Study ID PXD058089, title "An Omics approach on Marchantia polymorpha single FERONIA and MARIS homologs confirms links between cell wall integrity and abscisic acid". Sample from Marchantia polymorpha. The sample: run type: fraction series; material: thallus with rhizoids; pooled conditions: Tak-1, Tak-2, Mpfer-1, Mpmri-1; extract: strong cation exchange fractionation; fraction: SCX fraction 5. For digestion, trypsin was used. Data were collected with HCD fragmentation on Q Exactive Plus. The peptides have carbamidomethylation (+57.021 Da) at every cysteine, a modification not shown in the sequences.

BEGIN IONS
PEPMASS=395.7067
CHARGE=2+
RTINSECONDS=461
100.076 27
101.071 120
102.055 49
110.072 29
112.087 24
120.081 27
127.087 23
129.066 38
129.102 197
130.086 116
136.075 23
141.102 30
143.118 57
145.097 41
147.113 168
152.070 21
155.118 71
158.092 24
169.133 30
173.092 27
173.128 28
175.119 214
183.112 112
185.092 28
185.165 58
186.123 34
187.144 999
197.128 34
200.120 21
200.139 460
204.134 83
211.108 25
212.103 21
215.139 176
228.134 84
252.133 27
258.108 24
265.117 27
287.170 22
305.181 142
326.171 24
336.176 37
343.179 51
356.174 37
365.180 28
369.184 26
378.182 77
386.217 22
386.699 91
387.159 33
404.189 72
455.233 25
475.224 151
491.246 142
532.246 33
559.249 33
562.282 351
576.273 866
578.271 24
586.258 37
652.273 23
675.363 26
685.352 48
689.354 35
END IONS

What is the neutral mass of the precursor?
The expression (m/z − 1.00728) × 2 evaluates to 789.399 Da.

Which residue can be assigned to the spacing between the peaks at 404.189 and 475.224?
The peaks are 71.035 apart, matching alanine (A) with residue mass 71.037.

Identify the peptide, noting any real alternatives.
1) TLTANDR	very strong

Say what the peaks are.
112.087 imm(R-NH3), 145.097 int. TA-CO, 158.092 y1-NH3, 173.092 int. TA, 175.119 y1, 187.144 a2, 197.128 b2-H2O, 215.139 b2, 336.176 y6-H2O^2, 386.699 precursor-H2O^2, 387.159 y3-NH3, 404.189 y3, 475.224 y4, 559.249 y5-NH3, 576.273 y5, 689.354 y6